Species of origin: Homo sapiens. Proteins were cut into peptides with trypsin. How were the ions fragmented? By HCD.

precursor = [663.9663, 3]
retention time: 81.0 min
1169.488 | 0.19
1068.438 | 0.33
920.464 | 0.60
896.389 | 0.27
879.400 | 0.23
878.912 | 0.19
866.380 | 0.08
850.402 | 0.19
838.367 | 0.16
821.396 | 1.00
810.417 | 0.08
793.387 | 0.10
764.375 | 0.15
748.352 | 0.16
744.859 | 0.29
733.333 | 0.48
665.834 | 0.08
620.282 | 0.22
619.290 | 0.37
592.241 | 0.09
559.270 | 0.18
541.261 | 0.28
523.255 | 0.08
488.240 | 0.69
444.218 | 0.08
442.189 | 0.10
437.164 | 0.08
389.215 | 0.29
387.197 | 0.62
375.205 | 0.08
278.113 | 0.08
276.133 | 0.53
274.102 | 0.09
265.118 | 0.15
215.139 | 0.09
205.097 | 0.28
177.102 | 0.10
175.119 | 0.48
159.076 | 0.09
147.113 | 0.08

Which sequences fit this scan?
* VGSESVVYTGDYNMTPDR [99%]

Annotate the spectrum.
159.076 [int TG], 175.119 [y1], 265.118 [int YT], 274.102 [int GSE], 278.113 [int YN], 387.197 [y3], 437.164 [int YTGD], 442.189 [b5-H2O], 488.240 [y4], 541.261 [b6-H2O], 559.270 [b6], 619.290 [y5], 733.333 [y6], 821.396 [b8], 896.389 [y7], 1068.438 [y9], 1169.488 [y10]

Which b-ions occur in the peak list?
b6 and b8.